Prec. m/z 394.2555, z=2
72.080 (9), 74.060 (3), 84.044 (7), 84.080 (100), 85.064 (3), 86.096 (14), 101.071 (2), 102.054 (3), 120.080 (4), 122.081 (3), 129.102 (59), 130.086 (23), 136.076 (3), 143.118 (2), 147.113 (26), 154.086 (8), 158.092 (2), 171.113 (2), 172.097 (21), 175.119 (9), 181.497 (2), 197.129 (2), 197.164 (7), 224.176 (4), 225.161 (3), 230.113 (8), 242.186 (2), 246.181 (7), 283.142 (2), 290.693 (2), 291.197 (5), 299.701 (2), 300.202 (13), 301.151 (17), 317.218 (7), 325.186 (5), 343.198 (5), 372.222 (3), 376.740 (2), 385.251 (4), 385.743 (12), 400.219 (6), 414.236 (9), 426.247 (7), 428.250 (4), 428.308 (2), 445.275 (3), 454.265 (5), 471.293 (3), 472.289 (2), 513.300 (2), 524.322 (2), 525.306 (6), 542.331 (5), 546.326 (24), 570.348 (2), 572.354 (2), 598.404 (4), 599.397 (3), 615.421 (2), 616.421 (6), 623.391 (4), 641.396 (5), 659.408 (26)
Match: KLTQAVK
How sure: secure
Explained intensity: 75%
Bond coverage: 6 of 6
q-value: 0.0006
Residues the ladder does not order: none
Ions assigned: 147.113 is y1, 246.181 is y2, 317.218 is y3, 445.275 is y4, 546.326 is y5, 659.408 is y6, 242.186 is b2, 471.293 is b4, 542.331 is b5, 641.396 is b6, 129.102 is y1-H2O, 130.086 is y1-NH3, 428.250 is y4-NH3, 224.176 is b2-H2O, 225.161 is b2-NH3, 454.265 is b4-NH3, 524.322 is b5-H2O, 525.306 is b5-NH3, 623.391 is b6-H2O, 385.251 is parent-H2O++, 385.743 is parent-NH3++, 283.142 is int TQA-H2O, 301.151 is int TQA, 325.186 is int LTQ-H2O, 343.198 is int LTQ, 400.219 is int TQAV, 414.236 is int LTQA, 72.080 is Imm-V, 74.060 is Imm-T, 84.044 is Imm-Q-NH3, 84.080 is Imm-K-NH3, 86.096 is Imm-L/I, 101.071 is Imm-Q

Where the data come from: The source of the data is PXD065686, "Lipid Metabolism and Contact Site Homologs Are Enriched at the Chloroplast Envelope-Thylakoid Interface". The sample was taken from Lathyrus oleraceus. Enzyme: trypsin. Instrument for these spectra: Orbitrap Eclipse.